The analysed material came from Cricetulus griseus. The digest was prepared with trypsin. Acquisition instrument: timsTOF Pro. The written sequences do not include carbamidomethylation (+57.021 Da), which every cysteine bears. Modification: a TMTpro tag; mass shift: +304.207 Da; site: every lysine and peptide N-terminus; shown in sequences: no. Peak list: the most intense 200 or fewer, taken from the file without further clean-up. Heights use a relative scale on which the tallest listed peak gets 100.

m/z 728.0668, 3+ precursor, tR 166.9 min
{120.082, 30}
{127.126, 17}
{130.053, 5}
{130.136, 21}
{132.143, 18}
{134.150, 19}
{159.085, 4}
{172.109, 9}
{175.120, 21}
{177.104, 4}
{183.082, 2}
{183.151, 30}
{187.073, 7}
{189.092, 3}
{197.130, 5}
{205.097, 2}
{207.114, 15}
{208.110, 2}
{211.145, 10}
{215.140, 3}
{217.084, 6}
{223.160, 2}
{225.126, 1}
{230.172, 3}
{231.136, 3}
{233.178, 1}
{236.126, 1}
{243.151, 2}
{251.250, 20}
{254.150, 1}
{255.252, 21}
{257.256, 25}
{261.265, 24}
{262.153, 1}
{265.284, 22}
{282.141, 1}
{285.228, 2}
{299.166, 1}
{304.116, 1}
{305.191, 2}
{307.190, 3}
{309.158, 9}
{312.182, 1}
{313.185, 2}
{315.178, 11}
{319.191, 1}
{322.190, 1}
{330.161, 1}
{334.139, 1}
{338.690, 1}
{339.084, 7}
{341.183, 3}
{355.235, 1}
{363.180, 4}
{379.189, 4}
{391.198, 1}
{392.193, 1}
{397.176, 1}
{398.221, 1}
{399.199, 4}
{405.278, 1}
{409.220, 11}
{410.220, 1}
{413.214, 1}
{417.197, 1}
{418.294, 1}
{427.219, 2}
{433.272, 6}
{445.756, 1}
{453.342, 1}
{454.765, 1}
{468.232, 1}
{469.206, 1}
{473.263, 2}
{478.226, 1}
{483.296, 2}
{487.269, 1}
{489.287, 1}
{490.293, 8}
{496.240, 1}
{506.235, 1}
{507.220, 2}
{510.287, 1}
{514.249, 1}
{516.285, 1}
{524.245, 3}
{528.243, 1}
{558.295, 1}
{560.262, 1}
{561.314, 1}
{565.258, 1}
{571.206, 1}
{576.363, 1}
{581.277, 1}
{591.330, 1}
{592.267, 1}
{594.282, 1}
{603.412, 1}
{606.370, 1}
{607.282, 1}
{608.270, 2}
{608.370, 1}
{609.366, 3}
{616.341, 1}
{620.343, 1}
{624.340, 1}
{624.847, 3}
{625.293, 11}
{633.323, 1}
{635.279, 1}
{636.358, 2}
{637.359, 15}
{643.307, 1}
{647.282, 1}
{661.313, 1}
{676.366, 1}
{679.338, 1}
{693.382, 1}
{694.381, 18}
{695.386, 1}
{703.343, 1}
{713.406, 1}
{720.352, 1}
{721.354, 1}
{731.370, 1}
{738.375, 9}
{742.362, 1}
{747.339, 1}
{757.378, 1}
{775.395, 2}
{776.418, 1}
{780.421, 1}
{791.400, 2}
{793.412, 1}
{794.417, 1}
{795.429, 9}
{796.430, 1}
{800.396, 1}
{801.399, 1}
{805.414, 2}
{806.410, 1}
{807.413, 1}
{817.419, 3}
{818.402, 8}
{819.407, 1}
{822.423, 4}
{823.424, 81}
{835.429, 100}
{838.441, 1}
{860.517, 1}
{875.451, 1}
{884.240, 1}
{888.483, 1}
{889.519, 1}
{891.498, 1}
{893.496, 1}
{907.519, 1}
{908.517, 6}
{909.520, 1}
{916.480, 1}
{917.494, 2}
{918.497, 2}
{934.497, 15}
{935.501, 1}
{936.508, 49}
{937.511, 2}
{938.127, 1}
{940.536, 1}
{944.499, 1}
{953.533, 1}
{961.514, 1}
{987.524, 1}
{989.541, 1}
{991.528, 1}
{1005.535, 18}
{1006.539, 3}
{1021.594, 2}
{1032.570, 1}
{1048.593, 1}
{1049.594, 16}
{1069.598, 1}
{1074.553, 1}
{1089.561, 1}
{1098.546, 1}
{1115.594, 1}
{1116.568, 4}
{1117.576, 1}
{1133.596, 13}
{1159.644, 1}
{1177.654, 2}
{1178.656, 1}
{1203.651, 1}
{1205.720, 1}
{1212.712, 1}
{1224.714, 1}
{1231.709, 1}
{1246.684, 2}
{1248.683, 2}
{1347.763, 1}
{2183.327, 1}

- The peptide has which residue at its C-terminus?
  Arginine (R).

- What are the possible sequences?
  QGFGELLQAVPLTDSFR
Posterior probability: 99%

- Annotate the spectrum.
  835.429 y7, 823.424 b5, 936.508 b6, 120.082 F immonium, 130.136 tag reporter, 175.120 y1, 134.150 tag reporter, 1005.535 y9, 132.143 tag reporter, 694.381 b4, 127.126 tag reporter, 1049.594 b7, 637.359 b3, 934.497 y8, 1133.596 y10, 625.293 y5, 409.220 y3, 211.145 int PL, 795.429 a5, 738.375 y6, 490.293 b2, 818.402 y7-NH3, 187.073 int GE, 433.272 b1, 908.517 a6, 197.130 int VP, 1116.568 y10-NH3, 215.140 int LT, 609.366 a3, 1006.539 y9 iso1, 817.419 y7-H2O, 524.245 y4, 1021.594 a7, 205.097 int GF, 1248.683 b9, 427.219 int PLTD, 1177.654 b8, 608.270 y5-NH3, 805.414 b5-H2O, 937.511 b6 iso1, 313.185 int LQA, 473.263 b2-NH3, 507.220 y4-NH3, 1246.684 y11, 935.501 y8 iso1, 514.249 int PLTDS, 322.190 y2, 796.430 a5 iso1, 721.354 y6-NH3, 661.313 int PLTDSF, 304.116 int TDS, 1117.576 y10-NH3 iso1, 806.410 b5-H2O iso1, 695.386 b4 iso1, 558.295 y10-H2O++, 1159.644 b8-H2O, 417.197 int LTDS, 838.441 y15-NH3++, 405.278 a1, 410.220 y3 iso1, 1178.656 b8 iso1, 334.139 int FGE, 916.480 y8-H2O, 987.524 y9-H2O, 909.520 a6 iso1, 607.282 y5-H2O, 676.366 b4-H2O, 819.407 y7-NH3 iso1, 1115.594 y10-H2O, 506.235 y4-H2O, 392.193 y3-NH3, 355.235 int LLQ, 807.413 b5-H2O iso2, 1032.570 b7-NH3, 1347.763 b10, 875.451 y16++

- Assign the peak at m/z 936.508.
  The ion observed at m/z 936.508 is b6. It represents the first 6 residues (QGFGEL), charge 1+.

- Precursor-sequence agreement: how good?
  From the calculated m/z, 728.0658, an error of +1.4 ppm follows.

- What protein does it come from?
  DNA repair nuclease/redox regulator APEX1 (APE, Q9Z2J2), residues 237 to 253.

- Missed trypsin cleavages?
  The peptide contains none.